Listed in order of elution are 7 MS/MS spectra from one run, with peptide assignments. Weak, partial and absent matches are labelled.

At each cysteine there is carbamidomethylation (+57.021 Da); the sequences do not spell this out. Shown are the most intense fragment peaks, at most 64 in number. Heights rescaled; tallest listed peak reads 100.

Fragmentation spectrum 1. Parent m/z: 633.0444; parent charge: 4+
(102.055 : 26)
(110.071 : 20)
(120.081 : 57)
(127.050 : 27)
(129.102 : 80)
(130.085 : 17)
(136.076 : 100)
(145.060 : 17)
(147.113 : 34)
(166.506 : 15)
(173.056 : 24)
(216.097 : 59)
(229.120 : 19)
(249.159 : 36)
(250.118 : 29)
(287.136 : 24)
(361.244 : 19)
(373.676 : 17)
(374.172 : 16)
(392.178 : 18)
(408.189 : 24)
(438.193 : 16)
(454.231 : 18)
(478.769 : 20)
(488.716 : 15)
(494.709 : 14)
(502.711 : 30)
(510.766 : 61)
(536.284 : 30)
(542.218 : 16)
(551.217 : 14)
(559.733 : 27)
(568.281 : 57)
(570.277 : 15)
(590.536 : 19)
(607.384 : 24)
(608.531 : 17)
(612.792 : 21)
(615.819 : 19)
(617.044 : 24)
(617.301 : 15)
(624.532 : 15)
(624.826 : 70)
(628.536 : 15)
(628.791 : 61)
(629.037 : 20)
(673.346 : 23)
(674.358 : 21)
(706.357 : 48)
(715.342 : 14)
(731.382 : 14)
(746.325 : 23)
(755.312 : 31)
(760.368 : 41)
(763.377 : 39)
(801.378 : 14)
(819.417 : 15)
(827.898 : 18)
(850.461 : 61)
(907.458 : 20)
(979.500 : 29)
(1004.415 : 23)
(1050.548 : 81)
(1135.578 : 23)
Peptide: GDSKKDDEENYLDLFSHKNM[Oxidation]K (0.99)
Annotated peaks: immonium E = 102.055, immonium H = 110.071, immonium F = 120.081, y1-H2O = 129.102, y1-NH3 = 130.085, immonium Y = 136.076, a2 = 145.060, y1 = 147.113, b2 = 173.056, int LD = 229.120, b7^2+ = 373.676, int YLD = 392.178, y3 = 408.189, b8^2+ = 438.193, y7^2+ = 454.231, y8-CH4SO^2+ = 478.769, b9^2+ = 502.711, y8^2+ = 510.766, y4 = 536.284, b10-NH3^2+ = 551.217, b10^2+ = 559.733, y9^2+ = 568.281, y10-H2O^2+ = 615.819, parent-CH4SO^4+ = 617.044, y10^2+ = 624.826, parent-H2O^4+ = 628.536, parent-NH3^4+ = 628.791, parent-NH3^4+ M+1 = 629.037, y5 = 673.346, y11-CH4SO^2+ = 674.358, y11^2+ = 706.357, y12-CH4SO^2+ = 731.382, b7 = 746.325, b13^2+ = 755.312, y6 = 760.368, y12^2+ = 763.377, y13^2+ = 827.898, y7 = 907.458, b9 = 1004.415, y9 = 1135.578

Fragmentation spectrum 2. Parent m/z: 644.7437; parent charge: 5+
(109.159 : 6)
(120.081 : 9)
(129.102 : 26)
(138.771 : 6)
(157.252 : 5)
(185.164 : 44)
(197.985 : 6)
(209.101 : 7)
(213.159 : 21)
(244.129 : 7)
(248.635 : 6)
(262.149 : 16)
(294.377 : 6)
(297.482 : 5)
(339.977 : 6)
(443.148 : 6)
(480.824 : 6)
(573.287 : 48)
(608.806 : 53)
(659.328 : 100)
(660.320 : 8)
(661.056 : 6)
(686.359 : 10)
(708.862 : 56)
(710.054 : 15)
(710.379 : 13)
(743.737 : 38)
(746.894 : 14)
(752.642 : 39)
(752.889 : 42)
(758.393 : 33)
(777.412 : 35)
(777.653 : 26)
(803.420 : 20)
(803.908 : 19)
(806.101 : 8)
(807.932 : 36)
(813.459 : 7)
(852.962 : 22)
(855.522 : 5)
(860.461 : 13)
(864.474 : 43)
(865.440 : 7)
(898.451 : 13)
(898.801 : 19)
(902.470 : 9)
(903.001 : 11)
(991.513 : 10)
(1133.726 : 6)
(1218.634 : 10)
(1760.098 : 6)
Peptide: IVADKDYSVTANSKIVVVTAGVRQQEGESR (0.90)
Annotated peaks: a2 = 185.164, b2 = 213.159, int DK = 244.129, y2 = 262.149, y10^2+ = 573.287, y11^2+ = 608.806, y12^2+ = 659.328, y13^2+ = 708.862, y20^3+ = 710.054, y21^3+ = 743.737, b14^2+ = 746.894, y14^2+ = 758.393, b15^2+ = 803.420, y15^2+ = 807.932, b16^2+ = 852.962, y16^2+ = 864.474, b9 = 991.513

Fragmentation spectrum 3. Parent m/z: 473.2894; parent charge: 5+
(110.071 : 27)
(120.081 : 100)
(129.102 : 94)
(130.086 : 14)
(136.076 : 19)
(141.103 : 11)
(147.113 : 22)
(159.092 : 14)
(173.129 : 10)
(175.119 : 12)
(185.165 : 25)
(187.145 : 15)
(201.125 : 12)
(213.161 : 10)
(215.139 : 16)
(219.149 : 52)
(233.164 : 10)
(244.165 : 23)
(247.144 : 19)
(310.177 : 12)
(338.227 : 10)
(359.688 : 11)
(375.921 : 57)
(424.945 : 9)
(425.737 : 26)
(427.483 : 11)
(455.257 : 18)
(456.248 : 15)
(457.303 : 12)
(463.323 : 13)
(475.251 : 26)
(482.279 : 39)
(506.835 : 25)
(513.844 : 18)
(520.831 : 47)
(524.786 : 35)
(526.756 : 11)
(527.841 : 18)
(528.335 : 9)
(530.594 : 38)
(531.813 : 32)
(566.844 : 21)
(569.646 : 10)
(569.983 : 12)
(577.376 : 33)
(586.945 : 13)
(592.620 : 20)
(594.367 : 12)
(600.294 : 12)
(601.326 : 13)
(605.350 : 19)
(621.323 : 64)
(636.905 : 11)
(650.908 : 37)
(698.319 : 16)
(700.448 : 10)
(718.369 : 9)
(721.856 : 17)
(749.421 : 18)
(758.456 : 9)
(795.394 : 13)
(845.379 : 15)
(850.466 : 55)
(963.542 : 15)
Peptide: VTIRKSKNILFVITKPDVYK (0.99)
Annotated peaks: immonium F = 120.081, y1-H2O = 129.102, y1-NH3 = 130.086, immonium Y = 136.076, y1 = 147.113, a2 = 173.129, int VI-CO = 185.165, int TI-CO = 187.145, b2 = 201.125, int VI = 213.161, int TI = 215.139, int FV-CO = 219.149, int FV = 247.144, y2 = 310.177, y7^2+ = 425.737, y8^2+ = 482.279, b9^2+ = 520.831, y9^2+ = 531.813, b10^2+ = 577.376, y10^2+ = 605.350, y5 = 621.323, b11^2+ = 650.908, b12^2+ = 700.448, y6 = 749.421, y7 = 850.466, y8 = 963.542

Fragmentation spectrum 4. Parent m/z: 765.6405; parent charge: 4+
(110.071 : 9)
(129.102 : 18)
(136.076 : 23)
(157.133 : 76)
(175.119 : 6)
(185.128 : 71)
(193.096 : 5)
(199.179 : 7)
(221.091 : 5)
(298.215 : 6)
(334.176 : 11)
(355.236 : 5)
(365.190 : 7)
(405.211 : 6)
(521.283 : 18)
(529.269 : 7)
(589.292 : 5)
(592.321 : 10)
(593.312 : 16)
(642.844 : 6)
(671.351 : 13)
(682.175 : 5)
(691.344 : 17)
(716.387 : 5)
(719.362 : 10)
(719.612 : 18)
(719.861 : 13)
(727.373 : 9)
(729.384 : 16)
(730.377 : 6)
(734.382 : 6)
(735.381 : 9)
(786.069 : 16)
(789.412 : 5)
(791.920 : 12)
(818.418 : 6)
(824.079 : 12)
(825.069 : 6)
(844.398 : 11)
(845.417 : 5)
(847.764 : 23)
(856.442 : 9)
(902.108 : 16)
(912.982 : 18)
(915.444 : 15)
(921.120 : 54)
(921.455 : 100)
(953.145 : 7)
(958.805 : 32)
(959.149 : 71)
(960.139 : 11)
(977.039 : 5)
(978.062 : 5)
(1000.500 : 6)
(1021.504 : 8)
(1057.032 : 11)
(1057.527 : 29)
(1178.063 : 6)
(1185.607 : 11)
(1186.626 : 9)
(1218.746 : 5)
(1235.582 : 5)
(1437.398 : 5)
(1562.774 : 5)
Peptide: ALLGYADN[Deamidated]QCKLELQGVKGGVDHAAAFGR (0.40) or ALLGYADNQCKLELQGVKGGVDHAAAFGR isolated at M+1 (0.30) or ALLGYADNQ[Deamidated]CKLELQGVKGGVDHAAAFGR (0.30)
Annotated peaks, taking the likeliest candidate: immonium H = 110.071, immonium Y = 136.076, a2 = 157.133, y1 = 175.119, b2 = 185.128, int GY-CO = 193.096, int GY = 221.091, b3 = 298.215, y10^3+ = 334.176, b4 = 355.236, y7^2+ = 365.190, int LGYA = 405.211, y5 = 521.283, y11^2+ = 529.269, y6 = 592.321, y12^2+ = 593.312, y13^2+ = 642.844, y14^2+ = 671.351, y26^4+ = 691.344, y27^4+ = 719.612, y27^4+ M+1 = 719.861, y7 = 729.384, y15^2+ = 735.381, y22^3+ = 786.069, y16^2+ = 791.920, y8 = 844.398, y17^2+ = 856.442, y18^2+ = 912.982, y26^3+ = 921.455, y27^3+ = 959.149, y19^2+ = 977.039, y10 = 1000.500, b19-H2O^2+ = 1021.504, y20^2+ = 1057.032, y11 = 1057.527, y12 = 1185.607, b11 = 1235.582

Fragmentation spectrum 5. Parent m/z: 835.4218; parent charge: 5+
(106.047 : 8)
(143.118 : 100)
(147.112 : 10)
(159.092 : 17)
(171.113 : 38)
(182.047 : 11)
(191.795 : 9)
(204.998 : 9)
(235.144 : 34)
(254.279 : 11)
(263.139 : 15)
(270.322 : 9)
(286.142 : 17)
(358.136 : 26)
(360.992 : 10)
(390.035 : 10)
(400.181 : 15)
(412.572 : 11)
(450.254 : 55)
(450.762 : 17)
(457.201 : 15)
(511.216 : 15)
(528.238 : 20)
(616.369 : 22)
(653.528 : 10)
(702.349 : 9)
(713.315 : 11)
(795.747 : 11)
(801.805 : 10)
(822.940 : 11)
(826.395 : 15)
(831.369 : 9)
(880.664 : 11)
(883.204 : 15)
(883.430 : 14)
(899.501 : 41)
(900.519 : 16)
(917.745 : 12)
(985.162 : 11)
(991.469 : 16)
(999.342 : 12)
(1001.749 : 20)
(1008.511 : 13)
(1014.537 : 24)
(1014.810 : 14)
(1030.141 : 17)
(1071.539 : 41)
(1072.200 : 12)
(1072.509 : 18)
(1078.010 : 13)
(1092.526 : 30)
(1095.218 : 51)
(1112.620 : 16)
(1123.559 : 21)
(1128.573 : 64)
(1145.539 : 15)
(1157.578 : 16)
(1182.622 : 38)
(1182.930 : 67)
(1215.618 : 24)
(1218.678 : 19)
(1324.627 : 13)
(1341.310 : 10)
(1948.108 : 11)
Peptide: AVDNQVYVATASPARDDKASYVAWGHSTVVNPWGEVLAK isolated at M+1 (0.85)
Annotated peaks: a2 = 143.118, y1 = 147.112, immonium W = 159.092, b2 = 171.113, b3 = 286.142, int DNQ = 358.136, b4 = 400.181, y8^2+ = 450.254, int VDNQ = 457.201, b5-NH3 = 511.216, b5 = 528.238, y6 = 616.369, y8 = 899.501, y27^3+ = 985.162, y30^3+ = 1071.539, y31^3+ = 1095.218, y10 = 1112.620, y34^3+ = 1215.618

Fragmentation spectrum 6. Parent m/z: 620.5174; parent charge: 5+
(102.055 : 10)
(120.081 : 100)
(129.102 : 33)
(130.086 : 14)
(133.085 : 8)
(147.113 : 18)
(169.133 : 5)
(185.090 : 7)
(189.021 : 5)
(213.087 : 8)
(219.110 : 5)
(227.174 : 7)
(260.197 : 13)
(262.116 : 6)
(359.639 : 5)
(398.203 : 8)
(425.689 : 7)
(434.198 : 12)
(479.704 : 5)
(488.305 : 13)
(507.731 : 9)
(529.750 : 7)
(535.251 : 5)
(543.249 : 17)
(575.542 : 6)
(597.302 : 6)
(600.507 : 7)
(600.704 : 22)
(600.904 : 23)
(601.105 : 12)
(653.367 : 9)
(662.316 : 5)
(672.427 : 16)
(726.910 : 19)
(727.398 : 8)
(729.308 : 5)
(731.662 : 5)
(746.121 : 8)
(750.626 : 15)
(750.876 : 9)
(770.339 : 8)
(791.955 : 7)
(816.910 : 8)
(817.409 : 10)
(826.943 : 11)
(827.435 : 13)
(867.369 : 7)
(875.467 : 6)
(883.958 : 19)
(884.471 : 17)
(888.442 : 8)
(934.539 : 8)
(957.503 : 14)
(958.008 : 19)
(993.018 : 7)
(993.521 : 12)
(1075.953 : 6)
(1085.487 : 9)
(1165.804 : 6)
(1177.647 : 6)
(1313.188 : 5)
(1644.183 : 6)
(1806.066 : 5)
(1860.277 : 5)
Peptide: VPDGKPENEFAFNAEFKDKDFAIDIIK isolated at M+1 (0.90)
Annotated peaks: immonium E = 102.055, immonium F = 120.081, y1-H2O = 129.102, y1-NH3 = 130.086, y1 = 147.113, a2 = 169.133, y2 = 260.197, int PDGK = 398.203, y4 = 488.305, y11^2+ = 653.367, y6 = 672.427, y12^2+ = 726.910, y14^2+ = 826.943, y15-NH3^2+ = 875.467, y15^2+ = 883.958, y8 = 934.539, y16^2+ = 957.503, y16^2+ M+1 = 958.008, y17^2+ = 993.018, y17^2+ M+1 = 993.521, y10 = 1177.647

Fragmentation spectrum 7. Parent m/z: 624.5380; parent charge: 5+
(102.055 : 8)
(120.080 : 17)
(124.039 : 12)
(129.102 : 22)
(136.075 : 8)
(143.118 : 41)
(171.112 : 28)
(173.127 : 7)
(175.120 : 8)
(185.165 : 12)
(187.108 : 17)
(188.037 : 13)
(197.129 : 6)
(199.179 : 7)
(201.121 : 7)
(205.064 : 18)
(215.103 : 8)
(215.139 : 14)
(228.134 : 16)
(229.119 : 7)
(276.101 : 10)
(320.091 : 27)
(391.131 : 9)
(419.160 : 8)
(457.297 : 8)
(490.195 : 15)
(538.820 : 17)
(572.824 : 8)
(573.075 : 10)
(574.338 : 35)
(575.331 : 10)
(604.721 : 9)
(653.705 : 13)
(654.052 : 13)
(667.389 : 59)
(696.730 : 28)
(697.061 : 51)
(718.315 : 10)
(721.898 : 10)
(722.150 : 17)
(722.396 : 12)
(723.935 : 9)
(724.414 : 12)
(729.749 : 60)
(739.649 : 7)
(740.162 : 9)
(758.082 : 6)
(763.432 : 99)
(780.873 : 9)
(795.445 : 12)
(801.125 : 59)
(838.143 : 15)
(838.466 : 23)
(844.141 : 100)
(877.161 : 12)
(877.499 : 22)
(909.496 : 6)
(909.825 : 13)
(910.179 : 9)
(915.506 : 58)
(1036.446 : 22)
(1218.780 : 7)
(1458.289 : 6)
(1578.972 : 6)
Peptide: VAGM[Oxidation]DVELTVEERNLLSVAYKNVIGARR (0.99)
Annotated peaks: immonium E = 102.055, immonium Y = 136.075, a2 = 143.118, b2 = 171.112, int TV-CO = 173.127, y1 = 175.120, int SV = 187.108, int LT-H2O = 197.129, int TV = 201.121, int GM[Oxidation] = 205.064, int DV = 215.103, int LT = 215.139, b3 = 228.134, int VE = 229.119, int AGM[Oxidation] = 276.101, int GM[Oxidation]D = 320.091, int AGM[Oxidation]D = 391.131, int GM[Oxidation]DV = 419.160, b5 = 490.195, y9^2+ = 538.820, y10^2+ = 574.338, y27^5+ = 604.721, y17^3+ = 653.705, y12^2+ = 667.389, y18^3+ = 696.730, y18^3+ M+1 = 697.061, b7 = 718.315, y13^2+ = 723.935, y19^3+ = 729.749, y20^3+ = 763.432, y21^3+ = 801.125, y22^3+ = 844.141, y23^3+ = 877.161, y23^3+ M+1 = 877.499, y24^3+ = 915.506

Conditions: Sample: Homo sapiens. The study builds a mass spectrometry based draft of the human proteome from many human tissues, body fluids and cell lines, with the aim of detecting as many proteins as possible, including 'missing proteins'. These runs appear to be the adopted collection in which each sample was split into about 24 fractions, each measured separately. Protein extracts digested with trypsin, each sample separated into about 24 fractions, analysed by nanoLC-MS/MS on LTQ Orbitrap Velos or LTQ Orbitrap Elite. Cleaved with trypsin. Note that fragmentation was by HCD.